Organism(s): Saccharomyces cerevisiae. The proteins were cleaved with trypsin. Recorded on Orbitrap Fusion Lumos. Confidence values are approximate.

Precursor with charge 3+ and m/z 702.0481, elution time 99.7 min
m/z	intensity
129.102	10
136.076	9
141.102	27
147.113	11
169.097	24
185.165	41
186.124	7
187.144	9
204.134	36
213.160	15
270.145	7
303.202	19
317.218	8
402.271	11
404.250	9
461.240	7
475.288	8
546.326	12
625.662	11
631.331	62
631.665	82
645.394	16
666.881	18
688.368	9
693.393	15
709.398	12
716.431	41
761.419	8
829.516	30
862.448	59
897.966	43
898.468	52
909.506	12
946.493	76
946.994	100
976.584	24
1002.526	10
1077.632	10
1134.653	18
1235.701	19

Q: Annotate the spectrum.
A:
y1	147.11
y2	204.13
y3	317.22
y4	404.25
y5	475.29
y6	546.33
y9	909.51
y14(2+)	761.42
y16(2+)	862.45
y17(2+)	897.97
y18(2+)	946.49
y18(3+)	631.33
b2	213.16
y1-18	129.10
y2-18	186.12
a2	185.17
imm Y	136.08
y18(3+)+i	631.67
y17(2+)+i	898.47
y18(2+)+i	946.99

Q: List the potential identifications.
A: VLPASDDDRLISLYAASLGK (99%)